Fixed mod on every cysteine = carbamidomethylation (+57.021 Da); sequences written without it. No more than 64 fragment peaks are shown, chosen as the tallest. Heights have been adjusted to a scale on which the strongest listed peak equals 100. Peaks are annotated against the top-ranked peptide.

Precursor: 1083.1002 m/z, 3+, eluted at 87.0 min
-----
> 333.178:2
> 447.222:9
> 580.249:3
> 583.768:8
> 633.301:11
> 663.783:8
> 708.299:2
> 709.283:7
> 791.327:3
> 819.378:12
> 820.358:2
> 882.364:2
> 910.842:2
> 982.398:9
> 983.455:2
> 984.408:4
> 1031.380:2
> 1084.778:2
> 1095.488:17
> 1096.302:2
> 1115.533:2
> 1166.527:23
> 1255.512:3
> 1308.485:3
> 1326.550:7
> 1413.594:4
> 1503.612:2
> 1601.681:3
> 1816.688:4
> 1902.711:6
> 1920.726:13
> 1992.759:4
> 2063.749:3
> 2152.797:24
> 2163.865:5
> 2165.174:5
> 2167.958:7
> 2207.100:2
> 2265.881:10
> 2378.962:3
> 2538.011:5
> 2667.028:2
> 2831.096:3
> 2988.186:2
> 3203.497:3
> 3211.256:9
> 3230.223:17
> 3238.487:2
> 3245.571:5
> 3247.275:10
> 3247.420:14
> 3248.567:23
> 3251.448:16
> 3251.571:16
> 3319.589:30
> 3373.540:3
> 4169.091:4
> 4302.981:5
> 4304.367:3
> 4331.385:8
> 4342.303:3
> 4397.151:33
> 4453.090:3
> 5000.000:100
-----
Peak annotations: 333.178 is y3, 447.222 is y4, 580.249 is b5, 583.768 is y9^2, 633.301 is y5, 663.783 is y10^2, 709.283 is b6, 819.378 is y6, 982.398 is b8, 1095.488 is b9, 1166.527 is y9, 1255.512 is b10, 1326.550 is b11, 1413.594 is y11, 1601.681 is y13, 1816.688 is b15-H2O, 1992.759 is y16, 2063.749 is b17-H2O, 2152.797 is y17, 2265.881 is b19, 2378.962 is y19, 2831.096 is y22, 3247.275 is p
Candidate: LDGMYECILCACCSTSCPSYWWNADK (prob. 0.99)
Calculated monoisotopic mass: 3246.2684 Da
Error: +3.2 ppm
Explained intensity: 33%
Bond coverage: 17 of 25
Precursor neutral mass: 3246.279 Da
Residues whose order the peaks leave open: L1-M4, S14-T15, P18-S19, A24-K26

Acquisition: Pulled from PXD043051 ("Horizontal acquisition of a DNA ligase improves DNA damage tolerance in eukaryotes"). The sample material stems from Adineta vaga. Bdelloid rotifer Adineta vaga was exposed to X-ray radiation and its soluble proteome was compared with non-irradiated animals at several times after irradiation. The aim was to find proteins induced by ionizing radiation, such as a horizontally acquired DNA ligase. Experimental condition: material: whole animal soluble protein extract. Digestion protease: trypsin. Acquisition instrument: timsTOF Pro.